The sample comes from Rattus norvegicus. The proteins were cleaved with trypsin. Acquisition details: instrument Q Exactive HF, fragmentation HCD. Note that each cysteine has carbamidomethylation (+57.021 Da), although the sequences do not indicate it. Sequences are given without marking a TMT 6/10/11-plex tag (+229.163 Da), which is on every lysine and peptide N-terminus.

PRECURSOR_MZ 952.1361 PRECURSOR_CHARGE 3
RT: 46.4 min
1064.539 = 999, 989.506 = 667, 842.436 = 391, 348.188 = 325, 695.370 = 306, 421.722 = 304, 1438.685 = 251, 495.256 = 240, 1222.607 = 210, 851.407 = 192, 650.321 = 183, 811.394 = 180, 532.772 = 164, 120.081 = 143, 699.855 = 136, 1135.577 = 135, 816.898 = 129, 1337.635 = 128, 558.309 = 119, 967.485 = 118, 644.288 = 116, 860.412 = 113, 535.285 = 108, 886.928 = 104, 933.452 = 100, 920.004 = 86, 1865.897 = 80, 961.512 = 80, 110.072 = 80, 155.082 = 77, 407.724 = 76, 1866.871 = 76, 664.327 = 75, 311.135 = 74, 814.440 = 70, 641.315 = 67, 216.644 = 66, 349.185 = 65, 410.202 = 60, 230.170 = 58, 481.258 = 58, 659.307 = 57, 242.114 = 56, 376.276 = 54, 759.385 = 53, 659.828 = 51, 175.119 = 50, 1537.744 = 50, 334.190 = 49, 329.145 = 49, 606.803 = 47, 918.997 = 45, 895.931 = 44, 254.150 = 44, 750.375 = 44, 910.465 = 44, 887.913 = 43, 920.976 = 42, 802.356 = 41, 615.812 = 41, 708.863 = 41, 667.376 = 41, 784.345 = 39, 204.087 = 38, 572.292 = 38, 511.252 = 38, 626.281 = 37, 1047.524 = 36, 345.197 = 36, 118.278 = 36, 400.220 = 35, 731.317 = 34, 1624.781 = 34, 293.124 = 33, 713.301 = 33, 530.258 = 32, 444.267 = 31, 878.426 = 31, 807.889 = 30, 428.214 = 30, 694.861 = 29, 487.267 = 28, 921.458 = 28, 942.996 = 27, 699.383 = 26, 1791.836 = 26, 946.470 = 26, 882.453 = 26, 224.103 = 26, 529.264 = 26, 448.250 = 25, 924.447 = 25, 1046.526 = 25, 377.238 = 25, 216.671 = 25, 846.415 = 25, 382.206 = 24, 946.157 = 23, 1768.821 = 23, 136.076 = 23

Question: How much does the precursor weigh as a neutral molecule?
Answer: Neutral mass: 2853.386 Da; formula: (m/z − 1.00728) × 3.

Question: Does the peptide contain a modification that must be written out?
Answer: No, nothing to report.

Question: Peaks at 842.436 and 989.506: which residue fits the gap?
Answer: The gap comes to 147.070. The residue that fits is phenylalanine (F), residue mass 147.068.

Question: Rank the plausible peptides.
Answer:
1. DVNHFFPGSSVTDSAPGVFESVSSR (99%)

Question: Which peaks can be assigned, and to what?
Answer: 175.119 is y1 +R; 349.185 is y3 +SS; 448.250 is y4 +V; 535.285 is y5 +S; 664.327 is y6 +E; 811.394 is y7 +F; 910.465 is y8 +V; 967.485 is y9 +G; 1064.539 is y10 +P; 532.772 is y10^2; 1135.577 is y11 +A; 1222.607 is y12 +S; 1337.635 is y13 +D; 1438.685 is y14 +T; 1537.744 is y15 +V; 1624.781 is y16 +S; 1768.821 is y18 +GS; 1865.897 is y19 +P; 933.452 is y19^2; 345.197 is b1 +D; 444.267 is b2 +V; 558.309 is b3 +N; 695.370 is b4 +H; 348.188 is b4^2; 842.436 is b5 +F; 421.722 is b5^2; 989.506 is b6 +F; 495.256 is b6^2; 572.292 is b8^2 +PG; 615.812 is b9^2 +S; 708.863 is b11^2 +SV; 759.385 is b12^2 +T; 816.898 is b13^2 +D; 860.412 is b14^2 +S; 895.931 is b15^2 +A; 1046.526 is y10-18; 924.447 is y19-18^2; 606.803 is b9-18^2; 650.321 is b10-18^2; 699.855 is b11-18^2; 750.375 is b12-18^2; 807.889 is b13-18^2; 851.407 is b14-18^2; 886.928 is b15-18^2; 667.376 is a4; 814.440 is a5; 961.512 is a6; 155.082 is int. PG; 224.103 is int. PGS-18; 242.114 is int. PGS; 254.150 is int. PGV; 329.145 is int. PGSS; 428.214 is int. PGSSV; 529.264 is int. PGSSVT; 530.258 is int. PGVFE; 110.072 is immonium H; 120.081 is immonium F; 230.170 is intact tag

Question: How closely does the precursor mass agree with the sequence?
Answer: Since the calculated m/z is 952.1330, the error works out to +3.2 ppm.